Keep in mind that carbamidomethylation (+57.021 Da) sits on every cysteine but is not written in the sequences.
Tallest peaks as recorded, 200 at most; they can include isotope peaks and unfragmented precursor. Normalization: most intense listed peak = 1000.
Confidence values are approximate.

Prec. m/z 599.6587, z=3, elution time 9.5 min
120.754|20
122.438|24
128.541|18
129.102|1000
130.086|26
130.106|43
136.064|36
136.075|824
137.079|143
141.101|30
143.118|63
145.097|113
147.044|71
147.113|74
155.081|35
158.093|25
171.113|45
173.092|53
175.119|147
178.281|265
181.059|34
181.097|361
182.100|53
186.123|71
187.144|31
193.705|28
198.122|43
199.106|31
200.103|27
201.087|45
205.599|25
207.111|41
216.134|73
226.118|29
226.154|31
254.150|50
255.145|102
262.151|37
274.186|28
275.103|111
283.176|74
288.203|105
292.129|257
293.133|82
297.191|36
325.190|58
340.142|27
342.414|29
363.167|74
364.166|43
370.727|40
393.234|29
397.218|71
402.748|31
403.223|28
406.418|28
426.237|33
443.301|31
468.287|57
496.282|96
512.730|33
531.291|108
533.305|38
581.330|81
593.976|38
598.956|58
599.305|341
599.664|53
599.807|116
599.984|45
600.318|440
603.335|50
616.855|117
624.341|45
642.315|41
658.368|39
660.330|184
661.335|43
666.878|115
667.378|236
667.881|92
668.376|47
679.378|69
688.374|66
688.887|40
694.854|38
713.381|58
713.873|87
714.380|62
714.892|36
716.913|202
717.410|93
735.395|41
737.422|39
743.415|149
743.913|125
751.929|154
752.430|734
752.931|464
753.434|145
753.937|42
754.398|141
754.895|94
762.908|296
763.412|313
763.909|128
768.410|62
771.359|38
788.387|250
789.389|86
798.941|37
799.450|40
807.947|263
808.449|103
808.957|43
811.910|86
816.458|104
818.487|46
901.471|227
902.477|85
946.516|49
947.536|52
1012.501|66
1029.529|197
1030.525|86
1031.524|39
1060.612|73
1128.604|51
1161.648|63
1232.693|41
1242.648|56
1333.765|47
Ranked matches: {"GSKPGKNVQLQENEIR": "99%"}
Molecular formula: C75H129N25O26
Monoisotopic mass: 1795.9541 Da
Matched intensity: 23%
Protein: Serine/threonine-protein phosphatase PP1-gamma catalytic subunit (Ppp1cc, P63087)
Position in protein: 21-36
Organism: Mus musculus
Precursor neutral mass: 1795.954 Da
Order not fixed by the main ion series: G1-K3, P4-K6, N13-E14
Assigned peaks: y1-NH3 = 158.093, y1 = 175.119, b3-H2O = 255.145, int. KPG = 283.176, y2 = 288.203, int. PGKN = 397.218, b10-H2O^2 = 496.282, y4 = 531.291, p-NH3^3 = 593.976, int. PGKNVQ = 624.341, y5-H2O = 642.315, y5 = 660.330, y5 isotope = 661.335, y13-NH3^2 = 754.398, y13-NH3^2 isotope = 754.895, y13^2 = 762.908, y13^2 isotope = 763.412, y13^2 2nd isotope = 763.909, y6-NH3 = 771.359, y6 = 788.387, y6 isotope = 789.389, y7 = 901.471, y7 isotope = 902.477, y8-NH3 = 1012.501, y8 = 1029.529, y8 isotope = 1030.525, y8 2nd isotope = 1031.524, y9 = 1128.604, y10 = 1242.648

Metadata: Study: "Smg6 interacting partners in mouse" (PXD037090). Material from Mus musculus was analysed. The sample: material: chromatoid body from testis; genotype: control (Smg6 floxed, Ngn3-Cre negative); extract: DDX4 immunoprecipitation (chromatoid body isolation). Digest: trypsin. The peptide ions were fragmented by HCD; the mass spectrometer was LTQ Orbitrap Elite.